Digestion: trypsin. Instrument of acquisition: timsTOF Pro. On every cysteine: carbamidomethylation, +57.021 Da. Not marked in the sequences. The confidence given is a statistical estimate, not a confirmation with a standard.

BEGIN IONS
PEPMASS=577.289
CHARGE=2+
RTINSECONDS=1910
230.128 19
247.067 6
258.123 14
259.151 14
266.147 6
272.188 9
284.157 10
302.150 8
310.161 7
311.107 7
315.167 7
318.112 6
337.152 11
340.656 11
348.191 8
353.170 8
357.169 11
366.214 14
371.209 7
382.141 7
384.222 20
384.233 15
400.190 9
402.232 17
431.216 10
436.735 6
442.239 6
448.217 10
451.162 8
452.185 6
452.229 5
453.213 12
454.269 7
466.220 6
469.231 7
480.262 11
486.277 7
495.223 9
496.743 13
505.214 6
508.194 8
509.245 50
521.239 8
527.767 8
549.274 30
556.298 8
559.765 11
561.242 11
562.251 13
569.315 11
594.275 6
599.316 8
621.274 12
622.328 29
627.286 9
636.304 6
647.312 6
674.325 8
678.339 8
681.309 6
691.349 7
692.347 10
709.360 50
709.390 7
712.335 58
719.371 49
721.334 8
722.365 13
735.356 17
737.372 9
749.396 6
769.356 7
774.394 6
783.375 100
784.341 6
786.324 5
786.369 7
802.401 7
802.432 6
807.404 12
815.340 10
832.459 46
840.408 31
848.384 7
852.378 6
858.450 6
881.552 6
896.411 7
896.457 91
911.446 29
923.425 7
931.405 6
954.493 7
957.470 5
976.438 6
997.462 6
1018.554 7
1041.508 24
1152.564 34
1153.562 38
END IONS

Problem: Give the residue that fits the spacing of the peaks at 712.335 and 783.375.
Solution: Subtraction gives 71.040, which matches the residue mass of alanine (A) (71.037).

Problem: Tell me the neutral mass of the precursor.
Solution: The neutral mass is 1152.563 Da, from (m/z − 1.00728) × 2.

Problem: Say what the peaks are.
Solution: a2 (230.128), b2 (258.123), internal IAY (348.191), b3 (371.209), internal AYM[+15.9949] (382.141), y4-H2O (384.222), y4 (402.232), b4 (442.239), y5 (549.274), y6 (712.335), y7-CH4SO (719.371), y7 (783.375), y8-CH4SO (832.459), y8 (896.457)

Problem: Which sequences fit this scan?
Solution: AWIAYM[+15.9949]PTGK, 0.99

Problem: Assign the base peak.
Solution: The ion at m/z 783.375 is y7, corresponding to the last 7 residues (AYMPTGK), charge 1+.